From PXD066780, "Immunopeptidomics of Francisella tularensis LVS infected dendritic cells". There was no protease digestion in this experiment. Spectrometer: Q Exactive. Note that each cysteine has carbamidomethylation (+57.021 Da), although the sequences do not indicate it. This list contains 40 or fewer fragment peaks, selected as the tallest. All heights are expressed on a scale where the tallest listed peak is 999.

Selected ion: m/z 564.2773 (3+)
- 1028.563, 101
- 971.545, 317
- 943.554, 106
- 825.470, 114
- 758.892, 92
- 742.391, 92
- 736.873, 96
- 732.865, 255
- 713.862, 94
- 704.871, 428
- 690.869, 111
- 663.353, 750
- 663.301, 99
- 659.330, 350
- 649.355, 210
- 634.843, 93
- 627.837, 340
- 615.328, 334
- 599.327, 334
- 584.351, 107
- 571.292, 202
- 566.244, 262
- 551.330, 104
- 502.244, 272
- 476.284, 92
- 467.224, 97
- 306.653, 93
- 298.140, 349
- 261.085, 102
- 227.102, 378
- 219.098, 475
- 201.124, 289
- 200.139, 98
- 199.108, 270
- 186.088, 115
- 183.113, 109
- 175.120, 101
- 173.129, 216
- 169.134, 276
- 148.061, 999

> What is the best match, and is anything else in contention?
1) VTNLRKMGAPEAGM(+15.99)AE, probability 90%

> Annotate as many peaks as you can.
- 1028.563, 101 [?]
- 971.545, 317 [b9]
- 943.554, 106 [a9]
- 825.470, 114 [b7-H2O]
- 758.892, 92 [?]
- 742.391, 92 [?]
- 736.873, 96 [b14^2+]
- 732.865, 255 [?]
- 713.862, 94 [?]
- 704.871, 428 [?]
- 690.869, 111 [?]
- 663.353, 750 [b13^2+]
- 663.301, 99 [?]
- 659.330, 350 [?]
- 649.355, 210 [?]
- 634.843, 93 [b12^2+]
- 627.837, 340 [?]
- 615.328, 334 [?]
- 599.327, 334 [b11^2+]
- 584.351, 107 [b5]
- 571.292, 202 [?]
- 566.244, 262 [?]
- 551.330, 104 [?]
- 502.244, 272 [?]
- 476.284, 92 [?]
- 467.224, 97 [?]
- 306.653, 93 [?]
- 298.140, 349 [b3-NH3]
- 261.085, 102 [?]
- 227.102, 378 [int PE]
- 219.098, 475 [y2]
- 201.124, 289 [b2]
- 200.139, 98 [?]
- 199.108, 270 [int PE-CO]
- 186.088, 115 [?]
- 183.113, 109 [b2-H2O]
- 175.120, 101 [?]
- 173.129, 216 [a2]
- 169.134, 276 [?]
- 148.061, 999 [y1]

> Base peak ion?
m/z 148.061 is labelled y1, which refers to the last residue (E), charge 1+.

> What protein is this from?
Ferritin heavy chain (Fth1, P09528, Mus musculus), residues 153 to 168.

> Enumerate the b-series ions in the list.
b2, b5, b9, b11, b12, b13 and b14.